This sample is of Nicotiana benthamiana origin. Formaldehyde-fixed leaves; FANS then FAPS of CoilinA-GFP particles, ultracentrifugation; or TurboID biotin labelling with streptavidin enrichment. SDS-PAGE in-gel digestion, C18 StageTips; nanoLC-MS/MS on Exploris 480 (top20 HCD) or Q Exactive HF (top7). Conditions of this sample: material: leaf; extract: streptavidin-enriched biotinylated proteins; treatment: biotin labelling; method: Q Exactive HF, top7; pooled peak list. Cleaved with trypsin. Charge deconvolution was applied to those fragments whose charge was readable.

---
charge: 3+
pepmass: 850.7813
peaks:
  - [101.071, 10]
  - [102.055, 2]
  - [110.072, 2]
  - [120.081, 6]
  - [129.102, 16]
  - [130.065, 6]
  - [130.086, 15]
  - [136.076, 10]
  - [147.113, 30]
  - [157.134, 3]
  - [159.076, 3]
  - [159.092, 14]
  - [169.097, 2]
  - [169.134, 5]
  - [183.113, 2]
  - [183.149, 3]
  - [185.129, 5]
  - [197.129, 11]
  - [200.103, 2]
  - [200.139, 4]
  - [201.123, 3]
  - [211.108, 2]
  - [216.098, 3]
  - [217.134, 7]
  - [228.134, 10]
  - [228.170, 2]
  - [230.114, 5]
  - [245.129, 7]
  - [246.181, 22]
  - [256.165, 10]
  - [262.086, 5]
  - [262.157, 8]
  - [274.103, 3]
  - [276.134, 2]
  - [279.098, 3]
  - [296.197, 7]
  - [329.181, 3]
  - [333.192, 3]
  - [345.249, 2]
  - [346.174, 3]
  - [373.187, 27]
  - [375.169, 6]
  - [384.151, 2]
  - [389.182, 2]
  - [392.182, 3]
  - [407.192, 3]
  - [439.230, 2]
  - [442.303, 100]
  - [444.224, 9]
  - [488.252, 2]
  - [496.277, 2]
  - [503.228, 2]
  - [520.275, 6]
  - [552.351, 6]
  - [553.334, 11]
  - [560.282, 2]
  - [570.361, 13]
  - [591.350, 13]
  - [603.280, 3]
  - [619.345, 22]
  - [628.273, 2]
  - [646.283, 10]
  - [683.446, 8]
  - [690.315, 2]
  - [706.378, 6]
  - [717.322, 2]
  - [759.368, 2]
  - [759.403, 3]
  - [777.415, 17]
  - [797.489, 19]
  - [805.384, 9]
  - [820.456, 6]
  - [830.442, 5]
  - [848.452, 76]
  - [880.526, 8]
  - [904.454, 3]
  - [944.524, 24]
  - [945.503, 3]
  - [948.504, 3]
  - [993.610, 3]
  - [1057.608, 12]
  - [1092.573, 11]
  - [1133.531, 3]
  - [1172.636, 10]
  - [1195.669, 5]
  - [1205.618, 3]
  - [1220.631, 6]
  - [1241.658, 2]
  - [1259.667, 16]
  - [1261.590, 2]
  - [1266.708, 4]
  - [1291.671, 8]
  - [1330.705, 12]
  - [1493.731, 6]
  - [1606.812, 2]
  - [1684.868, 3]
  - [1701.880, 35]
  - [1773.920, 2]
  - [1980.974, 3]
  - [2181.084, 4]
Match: KYDLVSAAPFQASDIM[Oxidation]NLQPVVK, probability 99%
Formula: C115H184N28O35S | Calculated mass: 2549.3200 Da | Mass error: +0.8 ppm | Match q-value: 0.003 | Precursor neutral mass: 2549.322 Da | Order taken from the database: K1-D3
Interpreted peaks: 101.071 -> immonium Q, 120.081 -> immonium F, 129.102 -> y1-H2O, 130.086 -> y1-NH3, 136.076 -> immonium Y, 147.113 -> y1, 159.076 -> int. SA, 169.097 -> int. AP, 169.134 -> int. PV-CO, 197.129 -> int. PV, 200.103 -> int. QA, 200.139 -> int. NL-CO, 217.134 -> int. PF-CO, 228.134 -> int. NL, 228.170 -> y2-H2O, 230.114 -> int. SAA, 245.129 -> int. PF, 246.181 -> y2, 262.086 -> int. M[Oxidation]N, 274.103 -> int. ASD, 276.134 -> int. FQ, 279.098 -> int. YD, 296.197 -> int. PVV, 329.181 -> int. VSAA, 345.249 -> y3, 373.187 -> int. PFQ, 375.169 -> int. IM[Oxidation]N, 389.182 -> b3-H2O, 392.182 -> int. YDL, 407.192 -> b3, 442.303 -> y4, 444.224 -> int. APFQ, 488.252 -> int. IM[Oxidation]NL, 503.228 -> int. M[Oxidation]NLQ, 520.275 -> b4, 553.334 -> y5-NH3, 570.361 -> y5, 591.350 -> a5, 619.345 -> b5, 646.283 -> int. PFQASD, 683.446 -> y6, 706.378 -> b6, 759.403 -> b7-H2O, 777.415 -> b7, 797.489 -> y7, 820.456 -> a8, 830.442 -> b8-H2O, 848.452 -> b8, 880.526 -> y8-CH4SO, 944.524 -> y8, 945.503 -> b9, 993.610 -> y9-CH4SO, 1057.608 -> y9, 1092.573 -> b10, 1172.636 -> y10, 1195.669 -> y11-CH4SO, 1220.631 -> b11, 1241.658 -> y11-H2O, 1259.667 -> y11, 1266.708 -> y12-CH4SO, 1291.671 -> b12, 1330.705 -> y12, 1493.731 -> b14, 1606.812 -> b15, 1684.868 -> y15-H2O, 1773.920 -> y16, 1980.974 -> b18